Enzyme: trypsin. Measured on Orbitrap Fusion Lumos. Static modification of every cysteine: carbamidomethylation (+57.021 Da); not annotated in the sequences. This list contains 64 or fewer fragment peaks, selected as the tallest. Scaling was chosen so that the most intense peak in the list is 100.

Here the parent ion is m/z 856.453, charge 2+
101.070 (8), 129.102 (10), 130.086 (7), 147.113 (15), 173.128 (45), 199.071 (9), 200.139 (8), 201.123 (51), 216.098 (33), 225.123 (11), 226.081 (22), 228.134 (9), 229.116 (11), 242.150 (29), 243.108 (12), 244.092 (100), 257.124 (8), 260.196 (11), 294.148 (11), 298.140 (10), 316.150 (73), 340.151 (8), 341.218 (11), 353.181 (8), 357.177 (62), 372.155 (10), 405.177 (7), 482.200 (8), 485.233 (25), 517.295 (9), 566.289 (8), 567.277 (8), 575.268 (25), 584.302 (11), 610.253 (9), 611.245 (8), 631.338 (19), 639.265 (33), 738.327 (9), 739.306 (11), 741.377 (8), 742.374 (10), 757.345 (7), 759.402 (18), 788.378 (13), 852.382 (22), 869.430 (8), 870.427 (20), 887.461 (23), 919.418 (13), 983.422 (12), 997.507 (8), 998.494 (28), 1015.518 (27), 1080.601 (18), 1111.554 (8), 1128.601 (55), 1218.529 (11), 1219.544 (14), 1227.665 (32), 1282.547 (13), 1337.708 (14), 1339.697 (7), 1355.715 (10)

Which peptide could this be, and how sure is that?
NEIQVLQQQNQELK
Reliability: 0.99

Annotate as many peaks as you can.
244.09 b2+, 357.18 b3+, 1128.60 y9+, 216.10 a2+, 1227.67 y10+, 242.15 internal-IQ, 998.49 y8-NH3+, 1015.52 y8+, 485.23 b4+, 887.46 y7+, 226.08 b2-H2O+, 870.43 y7-NH3+, 631.34 y5+, 759.40 y6+, 147.11 y1+, 1337.71 y11-H2O+, 243.11 internal-QN, 584.30 b5+, 260.20 y2+, 341.22 internal-IQV, 129.10 y1-H2O+, 1355.72 y11+, 742.37 y6-NH3+, 228.13 internal-QV, 517.30 y4+, 340.15 b3-NH3+, 567.28 b5-NH3+, 257.12 internal-QQ, 101.07 imm. Q, 997.51 y8-H2O+, 1111.55 y9-NH3+, 566.29 b5-H2O+, 200.14 internal-QV-CO, 741.38 y6-H2O+, 130.09 y1-NH3+

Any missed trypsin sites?
It has none.

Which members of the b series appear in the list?
b2, b3, b4 and b5.